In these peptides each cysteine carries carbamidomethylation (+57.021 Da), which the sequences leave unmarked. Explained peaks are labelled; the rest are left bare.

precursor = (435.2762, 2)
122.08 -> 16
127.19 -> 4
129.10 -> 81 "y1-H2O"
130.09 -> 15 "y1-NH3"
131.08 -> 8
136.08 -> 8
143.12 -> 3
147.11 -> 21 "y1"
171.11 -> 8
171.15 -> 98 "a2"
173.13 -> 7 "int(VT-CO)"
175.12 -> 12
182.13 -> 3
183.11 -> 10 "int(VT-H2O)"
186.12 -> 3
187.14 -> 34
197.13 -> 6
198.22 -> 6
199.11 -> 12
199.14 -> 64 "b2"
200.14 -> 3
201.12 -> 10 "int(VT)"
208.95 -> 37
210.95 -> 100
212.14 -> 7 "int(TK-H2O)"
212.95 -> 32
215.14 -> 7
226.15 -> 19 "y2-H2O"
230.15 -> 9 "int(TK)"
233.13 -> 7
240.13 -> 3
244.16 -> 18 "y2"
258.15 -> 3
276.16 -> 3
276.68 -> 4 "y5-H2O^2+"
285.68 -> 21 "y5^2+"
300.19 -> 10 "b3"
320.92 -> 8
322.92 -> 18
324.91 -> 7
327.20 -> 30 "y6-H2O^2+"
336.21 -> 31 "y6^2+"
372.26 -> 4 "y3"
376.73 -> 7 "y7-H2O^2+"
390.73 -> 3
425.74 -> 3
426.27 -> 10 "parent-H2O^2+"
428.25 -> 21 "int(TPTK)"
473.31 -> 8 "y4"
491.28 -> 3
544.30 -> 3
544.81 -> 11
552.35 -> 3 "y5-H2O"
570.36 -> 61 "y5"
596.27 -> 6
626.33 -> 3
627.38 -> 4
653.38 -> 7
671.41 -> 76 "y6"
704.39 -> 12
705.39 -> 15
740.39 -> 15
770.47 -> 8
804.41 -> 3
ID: VVTPTKPK
Certainty: high, 99%
Modified residues: none
Molecular formula: C40H72N10O11
Precursor neutral mass: 868.538 Da
Stretches of unproven order: none

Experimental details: Proteolysis: trypsin. Ions fragmented via HCD.